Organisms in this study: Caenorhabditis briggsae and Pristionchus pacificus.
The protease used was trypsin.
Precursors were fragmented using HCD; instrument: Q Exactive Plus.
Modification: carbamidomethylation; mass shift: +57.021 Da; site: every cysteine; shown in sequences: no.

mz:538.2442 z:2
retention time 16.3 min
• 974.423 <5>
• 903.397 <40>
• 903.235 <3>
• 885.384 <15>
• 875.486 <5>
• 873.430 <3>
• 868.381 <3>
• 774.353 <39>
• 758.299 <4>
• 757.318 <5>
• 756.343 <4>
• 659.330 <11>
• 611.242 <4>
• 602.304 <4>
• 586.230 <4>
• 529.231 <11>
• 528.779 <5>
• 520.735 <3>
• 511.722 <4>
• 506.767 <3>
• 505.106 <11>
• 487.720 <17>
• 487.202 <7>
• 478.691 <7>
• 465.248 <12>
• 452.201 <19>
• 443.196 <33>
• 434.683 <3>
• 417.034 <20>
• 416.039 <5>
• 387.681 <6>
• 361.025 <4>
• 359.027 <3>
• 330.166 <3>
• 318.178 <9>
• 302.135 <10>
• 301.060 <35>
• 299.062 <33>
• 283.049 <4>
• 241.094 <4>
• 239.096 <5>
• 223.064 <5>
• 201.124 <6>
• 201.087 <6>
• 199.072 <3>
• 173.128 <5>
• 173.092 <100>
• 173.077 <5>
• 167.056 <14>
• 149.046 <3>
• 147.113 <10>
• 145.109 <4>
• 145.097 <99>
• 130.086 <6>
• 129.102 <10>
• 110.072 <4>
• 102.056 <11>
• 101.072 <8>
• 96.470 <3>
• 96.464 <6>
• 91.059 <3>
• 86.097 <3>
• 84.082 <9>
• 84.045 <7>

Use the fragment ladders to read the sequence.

Neutral precursor mass: 1074.474 Da, from m/z 538.2442 at charge 2+.

y series | from C-terminus | start H2O + H+ (19.018):
y1 147.113: +128.095 = K
y3 318.178: +171.065 = a gap consistent with G + N
y4 465.248: +147.070 = F
y5 602.304: +137.056 = H
y6 659.330: +57.026 = G
y7 774.353: +115.023 = tentatively D
y8 903.397: +129.044 = E
From the last y ion to the intact peptide (MH+): 172.08 = a gap consistent with A + T

We read the b series from the N-terminus, starting from a proton (1.007):
b2 173.092: +172.085 = a gap consistent with A + T
b3 302.135: +129.043 = E
b? 611.242: +309.107 = an open gap

From these steps alone: [172.085 Da]E[115.023 Da]GHF[171.065 Da]K.

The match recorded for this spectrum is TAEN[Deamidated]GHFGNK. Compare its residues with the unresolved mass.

Gap 172.085 -> TA (172.085)
Gap 115.023 -> N[Deamidated] (115.027)
Gap 171.065 -> GN (171.064)
Peptide mass: 1074.473 Da (calculated).

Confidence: 99%
Marked peaks: b2 (173.092) | a2 (145.097) | y8 (903.397) | y7 (774.353) | y8-H2O²⁺ (443.196) | y8²⁺ (452.201) | y9²⁺ (487.720) | y8-H2O (885.384) | y4 (465.248) | imm. E (102.056) | y6 (659.330) | b3 (302.135) | y1-H2O (129.102) | y1 (147.113) | imm. K-NH3 (84.082) | y3 (318.178) | imm. E-H2O (84.045) | AE internal (201.087) | y1-NH3 (130.086) | y7²⁺ (387.681) | y5 (602.304) | b6 (611.242) | imm. H (110.072) | y6²⁺ (330.166)